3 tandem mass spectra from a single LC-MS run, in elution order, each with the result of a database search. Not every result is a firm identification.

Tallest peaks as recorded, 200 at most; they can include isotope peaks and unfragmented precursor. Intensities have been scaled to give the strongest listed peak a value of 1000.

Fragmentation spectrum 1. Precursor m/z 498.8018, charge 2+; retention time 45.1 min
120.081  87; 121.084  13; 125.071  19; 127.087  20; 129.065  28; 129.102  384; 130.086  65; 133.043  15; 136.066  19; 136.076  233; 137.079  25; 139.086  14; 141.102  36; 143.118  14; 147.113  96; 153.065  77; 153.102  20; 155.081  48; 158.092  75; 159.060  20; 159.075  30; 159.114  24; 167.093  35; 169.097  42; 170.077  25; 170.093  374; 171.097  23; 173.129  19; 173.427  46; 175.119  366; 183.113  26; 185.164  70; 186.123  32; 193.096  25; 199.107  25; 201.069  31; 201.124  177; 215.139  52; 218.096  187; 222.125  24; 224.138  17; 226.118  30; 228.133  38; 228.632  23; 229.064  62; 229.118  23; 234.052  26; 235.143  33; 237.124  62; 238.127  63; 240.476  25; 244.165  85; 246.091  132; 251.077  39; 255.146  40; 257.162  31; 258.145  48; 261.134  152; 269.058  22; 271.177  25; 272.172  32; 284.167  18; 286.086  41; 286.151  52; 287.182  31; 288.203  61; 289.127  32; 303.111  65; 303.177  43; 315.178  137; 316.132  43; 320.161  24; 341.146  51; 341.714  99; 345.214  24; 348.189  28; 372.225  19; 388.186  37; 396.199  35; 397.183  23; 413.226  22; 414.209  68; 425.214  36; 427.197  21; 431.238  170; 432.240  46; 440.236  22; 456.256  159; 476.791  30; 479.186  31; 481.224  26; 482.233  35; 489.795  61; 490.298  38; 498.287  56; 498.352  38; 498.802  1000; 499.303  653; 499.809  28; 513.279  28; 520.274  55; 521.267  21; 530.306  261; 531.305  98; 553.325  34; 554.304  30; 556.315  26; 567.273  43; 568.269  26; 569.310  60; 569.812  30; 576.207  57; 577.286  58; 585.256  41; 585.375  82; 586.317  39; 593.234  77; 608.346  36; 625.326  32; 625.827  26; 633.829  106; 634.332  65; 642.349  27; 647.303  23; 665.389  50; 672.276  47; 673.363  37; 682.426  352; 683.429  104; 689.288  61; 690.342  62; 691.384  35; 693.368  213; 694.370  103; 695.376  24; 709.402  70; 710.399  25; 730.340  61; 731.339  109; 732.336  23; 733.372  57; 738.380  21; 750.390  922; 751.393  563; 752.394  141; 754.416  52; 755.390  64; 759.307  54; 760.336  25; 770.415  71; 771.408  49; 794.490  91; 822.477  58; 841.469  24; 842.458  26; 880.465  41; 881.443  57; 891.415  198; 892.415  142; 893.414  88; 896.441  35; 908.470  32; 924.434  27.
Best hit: none found
Part of the spectrum fits: NMGYVQQR (2+), giving 175.119 = y1, 246.091 = b2, 303.111 = b3, 303.177 = y2, 431.238 = y3, 530.306 = y4, 693.368 = y5, 750.390 = y6

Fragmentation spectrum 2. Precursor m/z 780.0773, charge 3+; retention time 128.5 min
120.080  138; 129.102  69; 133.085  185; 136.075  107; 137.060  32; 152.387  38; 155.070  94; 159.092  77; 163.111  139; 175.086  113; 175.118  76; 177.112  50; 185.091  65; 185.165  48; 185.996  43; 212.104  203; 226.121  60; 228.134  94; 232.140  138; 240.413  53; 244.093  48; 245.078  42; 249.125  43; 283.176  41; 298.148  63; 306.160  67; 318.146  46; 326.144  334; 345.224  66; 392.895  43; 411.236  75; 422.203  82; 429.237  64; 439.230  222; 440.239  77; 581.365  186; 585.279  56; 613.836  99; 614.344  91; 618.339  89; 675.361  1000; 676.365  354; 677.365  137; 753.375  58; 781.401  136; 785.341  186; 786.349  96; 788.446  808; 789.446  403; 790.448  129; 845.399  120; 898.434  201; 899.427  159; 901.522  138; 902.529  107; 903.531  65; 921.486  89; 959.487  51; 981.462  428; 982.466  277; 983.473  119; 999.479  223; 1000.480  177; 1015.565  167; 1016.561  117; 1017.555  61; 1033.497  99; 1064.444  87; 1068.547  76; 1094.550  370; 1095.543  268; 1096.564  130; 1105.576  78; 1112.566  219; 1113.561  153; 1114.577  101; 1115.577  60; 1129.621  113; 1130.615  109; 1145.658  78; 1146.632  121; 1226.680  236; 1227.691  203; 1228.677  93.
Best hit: KSEQHLRFLSTLLDSFSSSR
Probability correct: 80%
Annotation: 120.080 = imm(F), 175.118 = y1, 429.237 = internal-LLDS, 440.239 = b7 2+, 613.836 = b10 2+, 785.341 = y7, 786.349 = y7 iso1, 898.434 = y8, 1094.550 = y10-H2O, 1096.564 = y19-H2O 2+, 1105.576 = y19 2+, 1112.566 = y10, 1113.561 = y10 iso1, 1226.680 = b10, 1227.691 = b10 iso1

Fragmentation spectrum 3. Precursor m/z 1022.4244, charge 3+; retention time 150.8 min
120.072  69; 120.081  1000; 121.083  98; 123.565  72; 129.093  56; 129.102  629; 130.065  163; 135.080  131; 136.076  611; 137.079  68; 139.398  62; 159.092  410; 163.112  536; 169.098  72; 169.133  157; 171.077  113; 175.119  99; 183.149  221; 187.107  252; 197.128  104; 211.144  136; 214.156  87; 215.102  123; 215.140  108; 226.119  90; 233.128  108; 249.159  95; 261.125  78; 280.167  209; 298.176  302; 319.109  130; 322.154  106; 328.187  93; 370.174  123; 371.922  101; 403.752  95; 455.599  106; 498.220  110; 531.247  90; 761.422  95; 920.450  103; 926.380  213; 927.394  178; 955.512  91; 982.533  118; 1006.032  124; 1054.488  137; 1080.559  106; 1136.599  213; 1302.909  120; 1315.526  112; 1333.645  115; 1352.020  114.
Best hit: not identified

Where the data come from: Species of origin: Homo sapiens. Sample conditions: strain: HEK293T; material: cells; genotype: 3x-FLAG-viperin overexpression; treatment: anti-FLAG pull-down; extract: anti-FLAG immunoprecipitation. Protease for the digest: trypsin. For these measurements the instrument was Orbitrap Fusion and fragmentation was done by HCD.